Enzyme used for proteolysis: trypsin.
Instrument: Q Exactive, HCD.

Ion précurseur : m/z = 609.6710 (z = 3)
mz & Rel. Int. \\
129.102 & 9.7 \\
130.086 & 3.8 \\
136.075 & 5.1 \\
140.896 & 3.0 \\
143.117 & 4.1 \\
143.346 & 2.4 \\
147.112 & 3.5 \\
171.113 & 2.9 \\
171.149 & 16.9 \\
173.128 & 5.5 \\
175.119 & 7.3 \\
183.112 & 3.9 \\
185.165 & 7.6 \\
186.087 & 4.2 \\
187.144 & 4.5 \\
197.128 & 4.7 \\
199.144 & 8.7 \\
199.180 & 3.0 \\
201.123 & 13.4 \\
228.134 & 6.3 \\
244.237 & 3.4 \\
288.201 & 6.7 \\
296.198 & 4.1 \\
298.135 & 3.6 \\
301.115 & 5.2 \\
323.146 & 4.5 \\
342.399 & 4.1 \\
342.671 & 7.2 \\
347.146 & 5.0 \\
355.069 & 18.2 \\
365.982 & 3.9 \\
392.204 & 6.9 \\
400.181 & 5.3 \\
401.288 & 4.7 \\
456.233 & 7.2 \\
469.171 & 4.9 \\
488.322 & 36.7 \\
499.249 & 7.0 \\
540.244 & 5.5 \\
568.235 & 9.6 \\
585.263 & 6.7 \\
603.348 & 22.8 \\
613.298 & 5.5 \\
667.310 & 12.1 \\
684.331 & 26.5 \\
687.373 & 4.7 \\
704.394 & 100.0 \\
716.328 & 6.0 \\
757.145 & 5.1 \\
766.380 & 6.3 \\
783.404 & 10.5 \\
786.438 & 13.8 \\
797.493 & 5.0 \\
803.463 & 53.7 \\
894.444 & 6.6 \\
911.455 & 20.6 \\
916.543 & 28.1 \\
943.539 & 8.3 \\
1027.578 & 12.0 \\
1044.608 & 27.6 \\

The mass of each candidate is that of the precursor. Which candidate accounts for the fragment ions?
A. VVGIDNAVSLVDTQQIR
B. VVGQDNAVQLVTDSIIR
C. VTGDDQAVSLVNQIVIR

B. The b and y ion matches total 4 for A, 16 for B and 3 for C.

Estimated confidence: 99%
Fragment matches:
143.12: internal AV-CO
171.11: internal AV
171.15: a2
173.13: internal VT-CO
175.12: y1
183.11: internal VT-H2O
186.09: internal GQ
199.14: b2
201.12: internal VT
228.13: internal VQ
288.20: y2
301.12: internal GQD
400.18: internal VGQD
401.29: y3
488.32: y4
499.25: b5
603.35: y5
613.30: b6
667.31: b7-NH3
684.33: b7
687.37: y6-NH3
704.39: y6
766.38: b8-NH3
783.40: b8
786.44: y14++
803.46: y7
894.44: b9-NH3
911.46: b9
916.54: y8
1027.58: y9-NH3
1044.61: y9